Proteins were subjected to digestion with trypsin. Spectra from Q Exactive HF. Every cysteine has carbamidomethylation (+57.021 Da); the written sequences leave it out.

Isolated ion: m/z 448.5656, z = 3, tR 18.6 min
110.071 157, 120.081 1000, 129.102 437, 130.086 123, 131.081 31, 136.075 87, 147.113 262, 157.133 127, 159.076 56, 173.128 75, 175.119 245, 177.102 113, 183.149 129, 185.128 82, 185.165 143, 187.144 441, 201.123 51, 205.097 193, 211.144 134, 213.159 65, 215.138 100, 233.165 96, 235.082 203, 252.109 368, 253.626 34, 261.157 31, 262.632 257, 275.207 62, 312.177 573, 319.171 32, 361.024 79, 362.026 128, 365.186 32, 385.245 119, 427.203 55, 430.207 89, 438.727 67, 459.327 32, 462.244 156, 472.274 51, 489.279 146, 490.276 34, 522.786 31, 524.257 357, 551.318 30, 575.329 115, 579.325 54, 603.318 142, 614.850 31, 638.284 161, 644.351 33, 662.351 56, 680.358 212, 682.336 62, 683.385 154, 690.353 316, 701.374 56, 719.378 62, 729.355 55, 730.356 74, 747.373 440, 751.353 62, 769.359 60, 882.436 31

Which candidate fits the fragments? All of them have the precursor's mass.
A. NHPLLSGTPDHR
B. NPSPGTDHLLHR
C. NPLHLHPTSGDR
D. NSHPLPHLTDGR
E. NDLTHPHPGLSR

A, that is, NHPLLSGTPDHR. Looking at matched b and y ions, we get 11 for A, 2 for B, 5 for C, 1 for D and 1 for E.

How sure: 99%
Marked peaks:
immonium H 110.071
y1 175.119
y3-H2O²⁺ 205.097
b2-NH3 235.082
b2 252.109
y4-H2O²⁺ 253.626
y4²⁺ 262.632
y2 312.177
y3 427.203
b4 462.244
y4 524.257
b5 575.329
b6-H2O 644.351
b7-H2O 701.374
b7 719.378
y7-H2O 751.353
y7 769.359
y8 882.436